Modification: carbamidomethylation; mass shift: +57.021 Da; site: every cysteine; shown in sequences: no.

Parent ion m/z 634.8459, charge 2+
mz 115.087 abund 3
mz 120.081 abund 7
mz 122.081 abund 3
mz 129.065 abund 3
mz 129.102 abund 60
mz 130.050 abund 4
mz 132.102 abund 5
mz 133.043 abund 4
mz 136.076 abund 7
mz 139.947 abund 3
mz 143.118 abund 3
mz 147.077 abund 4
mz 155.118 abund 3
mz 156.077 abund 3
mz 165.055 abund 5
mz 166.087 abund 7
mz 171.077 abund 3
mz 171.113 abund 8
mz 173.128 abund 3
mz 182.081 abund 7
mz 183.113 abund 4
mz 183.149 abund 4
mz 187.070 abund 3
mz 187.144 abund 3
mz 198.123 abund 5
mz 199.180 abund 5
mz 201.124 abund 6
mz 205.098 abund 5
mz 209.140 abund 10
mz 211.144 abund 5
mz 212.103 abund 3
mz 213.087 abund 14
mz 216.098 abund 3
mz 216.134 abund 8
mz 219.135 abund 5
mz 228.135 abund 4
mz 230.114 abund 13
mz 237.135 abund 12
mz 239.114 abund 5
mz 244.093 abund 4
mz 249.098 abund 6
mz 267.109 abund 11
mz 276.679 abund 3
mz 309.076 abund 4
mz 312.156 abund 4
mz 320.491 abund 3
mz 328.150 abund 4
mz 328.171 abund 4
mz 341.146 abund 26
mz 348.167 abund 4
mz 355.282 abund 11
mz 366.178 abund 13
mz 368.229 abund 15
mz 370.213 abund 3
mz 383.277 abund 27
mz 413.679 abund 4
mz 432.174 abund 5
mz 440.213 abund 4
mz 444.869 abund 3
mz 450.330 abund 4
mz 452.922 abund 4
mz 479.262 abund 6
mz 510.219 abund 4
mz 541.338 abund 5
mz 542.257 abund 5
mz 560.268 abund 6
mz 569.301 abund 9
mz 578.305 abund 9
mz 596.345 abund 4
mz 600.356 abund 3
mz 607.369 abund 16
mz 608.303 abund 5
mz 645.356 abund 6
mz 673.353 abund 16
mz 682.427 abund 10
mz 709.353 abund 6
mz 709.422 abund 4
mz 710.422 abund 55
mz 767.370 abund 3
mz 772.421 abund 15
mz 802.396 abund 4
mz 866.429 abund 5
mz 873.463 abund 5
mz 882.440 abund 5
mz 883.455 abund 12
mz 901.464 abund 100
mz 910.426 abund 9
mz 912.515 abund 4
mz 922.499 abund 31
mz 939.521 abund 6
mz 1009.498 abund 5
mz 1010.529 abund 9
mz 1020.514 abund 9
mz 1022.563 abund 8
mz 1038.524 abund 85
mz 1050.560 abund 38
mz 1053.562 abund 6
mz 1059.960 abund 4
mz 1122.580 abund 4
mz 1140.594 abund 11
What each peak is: 132.10 y1+; 368.23 y3+; 596.35 y5+; 709.42 y6+; 939.52 y8+; 1053.56 y9+; 1140.59 y10+; 216.13 b2+; 560.27 b5+; 673.35 b6+; 772.42 b7+; 901.46 b8+; 1038.52 b9+; 569.30 b10++; 479.26 y4-H2O+; 1122.58 y10-H2O+; 198.12 b2-H2O+; 542.26 b5-H2O+; 328.17 b6-H2O++; 883.46 b8-H2O+; 1020.51 b9-H2O+; 645.36 a6+; 873.46 a8+; 1010.53 a9+; 348.17 int VEH-H2O; 366.18 int VEH; 432.17 int SNTE
Candidates:
1. KSNTEIVEHVL [confident, 99%]
Mods: none; Formula: C55H93N15O19; Mass error: +0.0 ppm; Explained intensity: 39%; From protein: Armadillo repeat-containing protein 4 (CELE_Y57A10A.27, Q9U210); Position in protein: 223-233; Taxon: Caenorhabditis elegans; Observed mass: 1267.677 Da; Residues whose order the peaks leave open: T4-E5

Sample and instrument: The specimen is from Caenorhabditis elegans. enzyme=chymotrypsin.